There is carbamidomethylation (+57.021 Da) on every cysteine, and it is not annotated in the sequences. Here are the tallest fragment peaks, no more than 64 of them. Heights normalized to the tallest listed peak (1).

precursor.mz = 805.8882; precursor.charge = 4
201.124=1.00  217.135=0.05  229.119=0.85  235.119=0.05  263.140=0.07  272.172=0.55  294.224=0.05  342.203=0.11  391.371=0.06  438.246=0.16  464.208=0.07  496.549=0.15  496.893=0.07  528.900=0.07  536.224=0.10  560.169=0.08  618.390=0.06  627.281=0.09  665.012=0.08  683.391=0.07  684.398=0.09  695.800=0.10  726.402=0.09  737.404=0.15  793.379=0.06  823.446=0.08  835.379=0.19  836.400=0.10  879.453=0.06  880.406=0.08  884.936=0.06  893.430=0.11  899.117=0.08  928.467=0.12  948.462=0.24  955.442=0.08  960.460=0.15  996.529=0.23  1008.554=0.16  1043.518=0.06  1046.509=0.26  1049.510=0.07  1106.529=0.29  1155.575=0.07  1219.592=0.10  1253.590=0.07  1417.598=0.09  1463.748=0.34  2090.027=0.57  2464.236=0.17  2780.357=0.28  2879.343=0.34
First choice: DLLSDNGSESLPHSAAYPFLGTLGNKPS(ph)PR [0.90]
Mods: phosphorylation on S28
Formula: C138H215N38O49P
Precursor error: -0.0 ppm
Backbone bonds with an ion: 13 of 29
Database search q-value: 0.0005
Protein's organism: Homo sapiens
Observed mass: 3219.524 Da
Fragment annotation: [(272.172, "y2"), (536.224, "y4"), (835.379, "y7"), (948.462, "y8"), (1049.510, "y9"), (1106.529, "y10"), (1463.748, "y13"), (884.936, "y16++"), (928.467, "y17++"), (2090.027, "y19"), (1253.590, "y23++"), (2879.343, "y27"), (960.460, "y27+++"), (229.119, "b2"), (342.203, "b3"), (438.246, "y4-H3PO4"), (737.404, "y7-H3PO4"), (1008.554, "y10-H3PO4"), (683.391, "y13-H3PO4++"), (879.453, "y17-H3PO4++"), (996.529, "y19-H3PO4++"), (201.124, "a2"), (235.119, "internal PH")]

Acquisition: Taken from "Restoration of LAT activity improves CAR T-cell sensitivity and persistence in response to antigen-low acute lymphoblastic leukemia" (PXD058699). The origin of the sample is Homo sapiens. Protease: trypsin. Run on Q Exactive HF-X. Fragment peaks have been charge-reduced to 1+ wherever their charge could be determined.